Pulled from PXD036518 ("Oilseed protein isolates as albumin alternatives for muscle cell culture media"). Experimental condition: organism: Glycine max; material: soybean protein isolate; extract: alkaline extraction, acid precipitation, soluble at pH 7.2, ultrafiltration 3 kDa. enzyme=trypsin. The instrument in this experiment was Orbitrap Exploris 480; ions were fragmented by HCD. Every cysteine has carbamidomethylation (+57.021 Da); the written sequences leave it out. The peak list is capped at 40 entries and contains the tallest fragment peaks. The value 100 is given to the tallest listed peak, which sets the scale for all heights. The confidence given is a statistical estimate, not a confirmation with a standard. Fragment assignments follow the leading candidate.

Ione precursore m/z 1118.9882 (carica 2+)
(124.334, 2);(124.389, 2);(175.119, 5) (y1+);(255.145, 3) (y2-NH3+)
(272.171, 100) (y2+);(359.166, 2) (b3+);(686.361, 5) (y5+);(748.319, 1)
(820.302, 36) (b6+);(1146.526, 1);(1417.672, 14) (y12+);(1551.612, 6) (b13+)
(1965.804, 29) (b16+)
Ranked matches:
* SRDWCDPSSPFTDLWDPR: 90%
Chemical formula: C98H137N27O32S; Mass error: -1.1 ppm; Matched intensity: 97%; Cleavages seen: 5 of 17; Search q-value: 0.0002; From protein: Seed maturation protein PM31 (PM31, Q9XET1); Position in protein: 13-30; Protein's organism: Glycine max; Observed mass: 2235.962 Da; Order taken from the database: S1-D3, W4-D6, P7-D13, L14-D16